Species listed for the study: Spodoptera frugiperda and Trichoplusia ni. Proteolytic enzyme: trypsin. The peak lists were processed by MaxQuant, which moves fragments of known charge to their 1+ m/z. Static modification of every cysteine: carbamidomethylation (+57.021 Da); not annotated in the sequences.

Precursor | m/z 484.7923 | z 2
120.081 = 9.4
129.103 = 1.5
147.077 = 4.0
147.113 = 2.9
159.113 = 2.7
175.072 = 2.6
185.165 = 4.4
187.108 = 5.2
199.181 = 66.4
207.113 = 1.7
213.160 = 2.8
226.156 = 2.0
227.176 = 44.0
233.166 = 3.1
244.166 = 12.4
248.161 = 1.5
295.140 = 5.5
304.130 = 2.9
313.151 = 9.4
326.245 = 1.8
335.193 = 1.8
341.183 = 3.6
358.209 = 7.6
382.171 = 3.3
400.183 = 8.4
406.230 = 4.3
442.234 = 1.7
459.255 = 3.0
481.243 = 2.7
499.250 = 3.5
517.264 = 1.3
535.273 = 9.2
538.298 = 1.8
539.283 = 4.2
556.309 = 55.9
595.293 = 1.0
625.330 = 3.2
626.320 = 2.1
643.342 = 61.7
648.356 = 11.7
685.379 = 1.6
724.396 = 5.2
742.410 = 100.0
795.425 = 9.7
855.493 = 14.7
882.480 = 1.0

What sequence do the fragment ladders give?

The precursor is at m/z 484.7923, its charge is 2+, and its neutral mass is 967.570 Da.

y series, C-terminal end first, starting from the mass of water plus a proton (19.018):
y1 147.113: +128.095 = K
y2 244.166: +97.053 = P
y3 358.209: +114.043 = N
y4 459.255: +101.046 = T
y5 556.309: +97.054 = P
y6 643.342: +87.033 = S
y7 742.410: +99.068 = V
y8 855.493: +113.083 = L/I
Mass difference, last y ion to MH+: 113.08 = L/I

The b series is read from the N-terminus and starts from a proton (1.007):
b2 227.176: +226.169 = perhaps L/I + L/I
b3 326.245: +99.069 = V

We match the spectrum to LLVSPTNPK, calculated mass 967.570 Da. The steps do not tell L from I, so the letters chosen there are not shown by the ladders.

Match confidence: very strong
Labelled peaks: 129.103 is y1-H2O, 147.113 is y1, 159.113 is int. VS-CO, 185.165 is int. LV-CO, 187.108 is int. VS, 199.181 is a2, 213.160 is int. LV, 226.156 is y2-H2O, 227.176 is b2, 244.166 is y2, 295.140 is int. PTN-H2O, 313.151 is int. PTN, 326.245 is b3, 341.183 is y3-NH3, 358.209 is y3, 400.183 is int. SPTN, 442.234 is y4-NH3, 459.255 is y4, 538.298 is y5-H2O, 539.283 is y5-NH3, 556.309 is y5, 625.330 is y6-H2O, 626.320 is y6-NH3, 643.342 is y6, 724.396 is y7-H2O, 742.410 is y7, 855.493 is y8